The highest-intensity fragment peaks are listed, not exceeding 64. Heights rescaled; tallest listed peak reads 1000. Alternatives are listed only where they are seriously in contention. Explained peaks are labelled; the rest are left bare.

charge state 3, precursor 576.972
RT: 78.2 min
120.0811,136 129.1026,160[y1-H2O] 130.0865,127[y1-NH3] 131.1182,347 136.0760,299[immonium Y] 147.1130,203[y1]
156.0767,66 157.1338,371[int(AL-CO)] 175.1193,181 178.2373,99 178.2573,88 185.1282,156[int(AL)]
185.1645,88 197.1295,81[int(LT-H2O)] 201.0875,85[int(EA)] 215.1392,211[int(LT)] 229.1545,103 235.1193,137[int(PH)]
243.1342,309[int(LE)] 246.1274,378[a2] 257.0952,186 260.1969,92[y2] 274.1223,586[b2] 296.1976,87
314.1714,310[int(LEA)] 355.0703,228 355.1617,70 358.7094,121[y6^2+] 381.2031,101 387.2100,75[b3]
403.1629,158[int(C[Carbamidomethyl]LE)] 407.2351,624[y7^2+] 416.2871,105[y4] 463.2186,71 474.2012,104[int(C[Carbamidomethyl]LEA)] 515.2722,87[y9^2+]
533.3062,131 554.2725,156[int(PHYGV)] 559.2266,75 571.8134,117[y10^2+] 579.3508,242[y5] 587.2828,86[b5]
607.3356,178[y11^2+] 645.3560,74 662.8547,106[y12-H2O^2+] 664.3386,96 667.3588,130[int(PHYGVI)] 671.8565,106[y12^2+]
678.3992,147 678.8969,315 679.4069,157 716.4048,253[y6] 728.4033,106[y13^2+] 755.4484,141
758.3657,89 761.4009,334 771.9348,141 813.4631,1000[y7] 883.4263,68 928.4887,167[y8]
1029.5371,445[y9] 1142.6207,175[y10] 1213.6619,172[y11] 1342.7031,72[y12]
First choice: LC[Carbamidomethyl]LEALTDPHYGVIK (prob. 99%)
Modifications: carbamidomethylation on C2; Chemical formula: C78H125N19O23S; Monoisotopic mass: 1727.8916 Da; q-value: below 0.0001; Protein: Acetate kinase (ackA, Q2RJY3); Taxon: Moorella thermoacetica; Order taken from the database: L1-C2, G12-V13

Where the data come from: Organism of origin: Moorella thermoacetica ATCC 39073. Sample details: strain: ATCC 39073. Proteins were proteolysed with trypsin. Instrument: Orbitrap Fusion Lumos; fragmentation: HCD.